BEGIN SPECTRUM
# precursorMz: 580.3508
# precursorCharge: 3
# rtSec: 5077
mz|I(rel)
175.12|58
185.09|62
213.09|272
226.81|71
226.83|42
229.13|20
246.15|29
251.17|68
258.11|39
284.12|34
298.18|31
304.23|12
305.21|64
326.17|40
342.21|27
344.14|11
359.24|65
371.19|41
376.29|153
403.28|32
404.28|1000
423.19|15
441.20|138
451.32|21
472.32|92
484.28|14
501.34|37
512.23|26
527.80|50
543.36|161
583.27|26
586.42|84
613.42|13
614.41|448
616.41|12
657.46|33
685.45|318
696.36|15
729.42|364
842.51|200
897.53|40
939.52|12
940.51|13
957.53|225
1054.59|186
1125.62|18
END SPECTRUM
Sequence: (tmtpro)-VPLAPDIDAAIIAR, probability 0.99
Mods: a TMTpro tag on the N-terminus | Calculated mass: 1738.0314 Da | Mass error: -0.5 ppm | Bond coverage: 12 of 13 | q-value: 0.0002 | Neutral mass: 1738.031 Da
Annotation:
m/z 175.12: y1
m/z 185.09: internal PD-CO
m/z 213.09: internal PD
m/z 229.13: y2-NH3
m/z 246.15: y2
m/z 258.11: internal DAA
m/z 284.12: internal APD
m/z 305.21: tag ion
m/z 326.17: internal PDI
m/z 342.21: y3-NH3
m/z 344.14: internal DID
m/z 359.24: y3
m/z 371.19: internal IDAA
m/z 376.29: a1
m/z 404.28: b1
m/z 441.20: internal PDID
m/z 472.32: y4
m/z 501.34: b2
m/z 512.23: internal PDIDA
m/z 527.80: y10++
m/z 543.36: y5
m/z 583.27: internal PDIDAA
m/z 586.42: a3
m/z 614.41: b3
m/z 657.46: a4
m/z 685.45: b4
m/z 729.42: y7
m/z 842.51: y8
m/z 897.53: b6
m/z 939.52: y9-H2O
m/z 940.51: y9-NH3
m/z 957.53: y9
m/z 1054.59: y10
m/z 1125.62: y11

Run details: Protease used: trypsin. The peptides were measured on Orbitrap Fusion Lumos.